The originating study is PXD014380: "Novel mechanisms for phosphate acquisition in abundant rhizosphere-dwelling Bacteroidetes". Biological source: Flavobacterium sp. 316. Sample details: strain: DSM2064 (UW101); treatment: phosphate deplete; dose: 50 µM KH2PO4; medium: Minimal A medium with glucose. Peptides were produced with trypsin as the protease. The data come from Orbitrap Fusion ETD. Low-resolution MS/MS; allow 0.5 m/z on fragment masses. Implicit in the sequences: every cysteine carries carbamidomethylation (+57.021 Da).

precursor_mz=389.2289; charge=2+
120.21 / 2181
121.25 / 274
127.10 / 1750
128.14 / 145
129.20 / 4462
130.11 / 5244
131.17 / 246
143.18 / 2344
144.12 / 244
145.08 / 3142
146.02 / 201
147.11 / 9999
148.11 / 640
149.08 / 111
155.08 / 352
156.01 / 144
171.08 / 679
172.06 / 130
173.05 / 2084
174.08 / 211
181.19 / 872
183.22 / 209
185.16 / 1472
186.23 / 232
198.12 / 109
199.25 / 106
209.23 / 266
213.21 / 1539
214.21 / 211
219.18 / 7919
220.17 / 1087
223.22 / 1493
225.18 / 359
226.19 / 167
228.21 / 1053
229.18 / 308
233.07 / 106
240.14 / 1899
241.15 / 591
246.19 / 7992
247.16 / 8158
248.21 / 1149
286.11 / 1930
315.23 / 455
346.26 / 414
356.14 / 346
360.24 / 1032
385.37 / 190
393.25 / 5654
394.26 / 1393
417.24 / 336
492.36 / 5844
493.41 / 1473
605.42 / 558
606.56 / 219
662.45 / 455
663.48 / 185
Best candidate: DGLVFVK
Conf.: confident
Molecular formula: C37H60N8O10; Calculated mass: 776.4432 Da; Precursor error: +0.0 ppm; Share of listed intensity explained: 68%; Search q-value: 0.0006; Stretches of unproven order: none
Assigned peaks:
| m/z | ion |
|---|---|
| 120.21 | imm. F |
| 129.20 | y1-H2O |
| 130.11 | y1-NH3 |
| 145.08 | a2 |
| 147.11 | y1 |
| 155.08 | b2-H2O |
| 173.05 | b2 |
| 228.21 | y2-H2O |
| 246.19 | y2 |
| 247.16 | y4^2+ |
| 286.11 | b3 |
| 393.25 | y3 |
| 394.26 | y3 iso1 |
| 492.36 | y4 |
| 493.41 | y4 iso1 |
| 605.42 | y5 |
| 606.56 | y5 iso1 |
| 662.45 | y6 |
| 663.48 | y6 iso1 |